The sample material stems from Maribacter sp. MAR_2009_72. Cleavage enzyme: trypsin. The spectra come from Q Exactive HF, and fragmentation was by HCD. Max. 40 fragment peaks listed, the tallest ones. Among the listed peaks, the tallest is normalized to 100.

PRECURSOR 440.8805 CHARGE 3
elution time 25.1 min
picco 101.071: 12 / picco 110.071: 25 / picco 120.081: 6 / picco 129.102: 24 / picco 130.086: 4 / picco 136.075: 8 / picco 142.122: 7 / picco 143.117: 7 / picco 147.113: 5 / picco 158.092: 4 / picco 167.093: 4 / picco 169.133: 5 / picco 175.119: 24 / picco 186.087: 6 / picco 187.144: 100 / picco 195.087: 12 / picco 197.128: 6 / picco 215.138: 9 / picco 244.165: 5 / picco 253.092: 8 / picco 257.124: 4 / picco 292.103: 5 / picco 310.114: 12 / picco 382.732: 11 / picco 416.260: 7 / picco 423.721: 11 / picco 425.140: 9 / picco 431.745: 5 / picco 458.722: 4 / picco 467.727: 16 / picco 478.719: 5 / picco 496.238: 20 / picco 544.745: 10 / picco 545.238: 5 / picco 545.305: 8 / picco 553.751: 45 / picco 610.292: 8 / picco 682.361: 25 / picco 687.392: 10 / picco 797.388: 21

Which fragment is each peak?
175.119: y1; 416.260: y3; 545.305: y4; 682.361: y5; 797.388: y6; 467.727: y7^2; 496.238: y8^2; 553.751: y9^2; 610.292: y10^2; 215.138: b2; 158.092: y1-NH3; 458.722: y7-H2O^2; 544.745: y9-H2O^2; 545.238: y9-NH3^2; 197.128: b2-H2O; 187.144: a2; 167.093: int(GH-CO); 195.087: int(GH); 253.092: int(HD); 310.114: int(DGH); 425.140: int(DGHD); 101.071: Q immonium; 110.071: H immonium

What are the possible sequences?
{"TIDGHDHEQIR": "almost certain"}